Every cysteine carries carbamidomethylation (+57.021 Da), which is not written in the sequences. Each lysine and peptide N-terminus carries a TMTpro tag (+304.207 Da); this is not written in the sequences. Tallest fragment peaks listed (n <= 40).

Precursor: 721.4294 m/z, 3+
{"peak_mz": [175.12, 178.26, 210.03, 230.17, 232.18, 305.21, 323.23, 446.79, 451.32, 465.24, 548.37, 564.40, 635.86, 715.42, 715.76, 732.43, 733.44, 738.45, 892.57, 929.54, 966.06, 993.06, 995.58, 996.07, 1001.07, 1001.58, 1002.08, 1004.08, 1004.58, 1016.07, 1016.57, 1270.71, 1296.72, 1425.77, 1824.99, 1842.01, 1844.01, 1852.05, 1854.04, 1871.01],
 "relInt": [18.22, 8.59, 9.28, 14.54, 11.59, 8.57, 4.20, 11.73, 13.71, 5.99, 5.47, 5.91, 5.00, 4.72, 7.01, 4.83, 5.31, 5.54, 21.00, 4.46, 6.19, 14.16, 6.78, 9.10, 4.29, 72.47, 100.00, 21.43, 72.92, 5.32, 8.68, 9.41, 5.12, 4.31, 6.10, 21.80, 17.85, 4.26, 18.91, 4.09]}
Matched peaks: y1 175.12, cleaved tag 305.21, y4 2+ 446.79, b6 2+ 635.86, p-H2O 3+ 715.42, p-NH3 3+ 715.76, y4 892.57, b6 1270.71, y8 1296.72, y9 1425.77
Sequence: KETSTDKWVR
Confidence: fairly confident
Monoisotopic mass: 2161.2677 Da
Bonds covered: 4 of 9
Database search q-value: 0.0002
Protein match: Titin (Ttn, A2ASS6)
Species: Mus musculus
Order not fixed by the main ion series: T3-D6, K7-V9

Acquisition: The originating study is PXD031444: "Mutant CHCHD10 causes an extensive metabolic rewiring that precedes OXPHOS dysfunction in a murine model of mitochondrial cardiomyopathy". Sample from Mus musculus. The sample: material: heart. Proteolytic enzyme: trypsin. Mass spectrometer Orbitrap Fusion Lumos, fragmentation HCD.